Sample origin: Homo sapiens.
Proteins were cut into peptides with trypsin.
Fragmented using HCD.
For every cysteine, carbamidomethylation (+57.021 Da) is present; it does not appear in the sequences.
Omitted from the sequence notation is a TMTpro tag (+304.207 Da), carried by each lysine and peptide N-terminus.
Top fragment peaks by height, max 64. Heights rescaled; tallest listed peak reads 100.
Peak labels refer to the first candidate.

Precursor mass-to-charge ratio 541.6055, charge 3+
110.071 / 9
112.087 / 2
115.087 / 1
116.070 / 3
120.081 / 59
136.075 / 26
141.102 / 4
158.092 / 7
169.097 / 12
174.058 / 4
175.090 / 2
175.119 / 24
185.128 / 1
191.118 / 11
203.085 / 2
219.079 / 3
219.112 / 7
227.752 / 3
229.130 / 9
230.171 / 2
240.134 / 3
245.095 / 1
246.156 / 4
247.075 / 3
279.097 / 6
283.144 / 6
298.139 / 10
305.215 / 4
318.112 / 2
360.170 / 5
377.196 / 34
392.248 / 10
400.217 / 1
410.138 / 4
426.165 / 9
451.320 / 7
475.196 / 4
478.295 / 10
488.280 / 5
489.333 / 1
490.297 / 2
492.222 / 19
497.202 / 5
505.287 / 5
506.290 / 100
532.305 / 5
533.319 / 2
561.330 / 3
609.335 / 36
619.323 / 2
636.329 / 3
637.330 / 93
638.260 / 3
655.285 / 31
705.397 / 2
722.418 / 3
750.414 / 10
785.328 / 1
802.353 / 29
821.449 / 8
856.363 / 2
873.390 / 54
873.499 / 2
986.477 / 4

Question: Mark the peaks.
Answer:
175.12	y1
246.16	y2
377.20	y3
492.22	y4
655.29	y5
802.35	y6
873.39	y7
986.48	y8
392.25	b1
506.29	b2
637.33	b3
750.41	b4
821.45	b5
158.09	y1-NH3
229.13	y2-NH3
360.17	y3-NH3
475.20	y4-NH3
638.26	y5-NH3
785.33	y6-NH3
856.36	y7-NH3
488.28	b2-H2O
619.32	b3-H2O
478.30	a2
609.34	a3
722.42	a4
175.09	int MA-CO
185.13	int IA
191.12	int AF-CO
203.09	int MA
219.08	int DM-CO
219.11	int AF
247.08	int DM
279.10	int YD
318.11	int DMA
410.14	int YDM
426.17	int FYD
497.20	int AFYD
112.09	imm R-NH3
120.08	imm F
136.08	imm Y
305.22	tag ion

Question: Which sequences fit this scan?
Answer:
1. SNMIAFYDMAR | 0.99